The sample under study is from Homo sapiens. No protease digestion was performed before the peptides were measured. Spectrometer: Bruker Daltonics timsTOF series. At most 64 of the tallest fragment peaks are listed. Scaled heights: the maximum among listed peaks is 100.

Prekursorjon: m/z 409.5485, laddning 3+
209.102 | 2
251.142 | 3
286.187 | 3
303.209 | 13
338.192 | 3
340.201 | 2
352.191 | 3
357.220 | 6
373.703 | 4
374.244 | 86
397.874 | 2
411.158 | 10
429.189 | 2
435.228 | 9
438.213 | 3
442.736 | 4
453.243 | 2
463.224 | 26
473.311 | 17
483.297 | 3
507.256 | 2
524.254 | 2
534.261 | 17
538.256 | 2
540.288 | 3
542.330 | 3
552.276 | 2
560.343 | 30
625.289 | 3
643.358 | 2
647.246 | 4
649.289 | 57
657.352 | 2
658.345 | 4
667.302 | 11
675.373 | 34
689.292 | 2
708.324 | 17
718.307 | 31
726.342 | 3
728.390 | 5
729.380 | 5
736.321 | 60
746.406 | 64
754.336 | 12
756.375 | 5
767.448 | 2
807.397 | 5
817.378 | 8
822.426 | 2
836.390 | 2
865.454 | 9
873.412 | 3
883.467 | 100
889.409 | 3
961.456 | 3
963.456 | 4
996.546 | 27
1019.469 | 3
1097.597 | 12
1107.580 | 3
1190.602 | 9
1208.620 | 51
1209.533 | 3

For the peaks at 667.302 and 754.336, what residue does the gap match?
The spacing comes out at 87.034. That corresponds to serine (S), residue mass 87.032.

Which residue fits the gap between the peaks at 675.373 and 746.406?
The gap is 71.033, which matches alanine (A), residue mass 71.037.

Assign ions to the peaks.
303.209 y2, 374.244 y3, 473.311 y4, 560.343 y5, 675.373 y6, 338.192 y6++, 746.406 y7, 373.703 y7++, 883.467 y8, 996.546 y9, 1097.597 y10, 552.276 b5, 667.302 b6, 754.336 b7, 286.187 y2-NH3, 357.220 y3-NH3, 542.330 y5-H2O, 657.352 y6-H2O, 658.345 y6-NH3, 728.390 y7-H2O, 729.380 y7-NH3, 865.454 y8-H2O, 540.288 y10-H2O++, 463.224 b4-H2O, 534.261 b5-H2O, 649.289 b6-H2O, 736.321 b7-H2O, 726.342 a7, 209.102 internal HA, 352.191 internal TIH, 411.158 internal HADS

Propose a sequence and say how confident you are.
ETIHADSVAKR
Chance of being right: 99%

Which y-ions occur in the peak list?
y2, y3, y4, y5, y6, y7, y8, y9 and y10.

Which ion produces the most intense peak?
That's y8 at m/z 883.467, in other words the last 8 residues (HADSVAKR), charge 1+.

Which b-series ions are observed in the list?
b5, b6 and b7.